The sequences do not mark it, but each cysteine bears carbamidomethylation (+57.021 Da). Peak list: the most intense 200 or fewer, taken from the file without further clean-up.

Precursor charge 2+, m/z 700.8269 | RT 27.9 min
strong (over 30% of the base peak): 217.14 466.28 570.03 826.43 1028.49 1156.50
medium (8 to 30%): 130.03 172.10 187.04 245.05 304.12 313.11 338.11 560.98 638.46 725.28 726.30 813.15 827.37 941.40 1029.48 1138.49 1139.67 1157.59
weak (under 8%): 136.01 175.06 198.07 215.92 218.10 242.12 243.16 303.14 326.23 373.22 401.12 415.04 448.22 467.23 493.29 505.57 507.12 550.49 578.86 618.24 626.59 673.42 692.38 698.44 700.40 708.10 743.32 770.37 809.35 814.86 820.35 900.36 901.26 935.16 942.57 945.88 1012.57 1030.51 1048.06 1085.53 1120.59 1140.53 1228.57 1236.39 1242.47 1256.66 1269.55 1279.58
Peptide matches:
1. MIQSDTSGDYRK - confident
Formula: C57H93N17O22S
Explained intensity: 62%
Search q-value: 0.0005
Protein: Annexin (anxa5b, Q803A1)
Residues: 295-306
Taxon: Danio rerio
Measured neutral mass: 1399.639 Da
Residues whose order the peaks leave open: R11-K12
Assignments:
* 303.14 = y2
* 466.28 = y3
* 638.46 = y5
* 725.28 = y6
* 826.43 = y7
* 941.40 = y8
* 1028.49 = y9
* 1156.50 = y10
* 578.86 = y10(2+)
* 1269.55 = y11
* 245.05 = b2
* 373.22 = b3
* 820.35 = b8
* 130.03 = y1-NH3
* 448.22 = y3-H2O
* 809.35 = y7-NH3
* 1138.49 = y10-H2O
* 570.03 = y10-H2O(2+)
* 217.14 = a2
* 136.01 = immonium Y
* 467.23 = y3 isotope
* 827.37 = y7 isotope
* 942.57 = y8 isotope
* 1029.48 = y9 isotope
* 1157.59 = y10 isotope

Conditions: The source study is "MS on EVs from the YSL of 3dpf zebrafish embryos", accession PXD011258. Taxon: Danio rerio. Digestion of the proteins employed trypsin. Fragmentation was carried out by HCD, with LTQ Orbitrap as the instrument. Expect fragment mass errors of up to 0.5 m/z.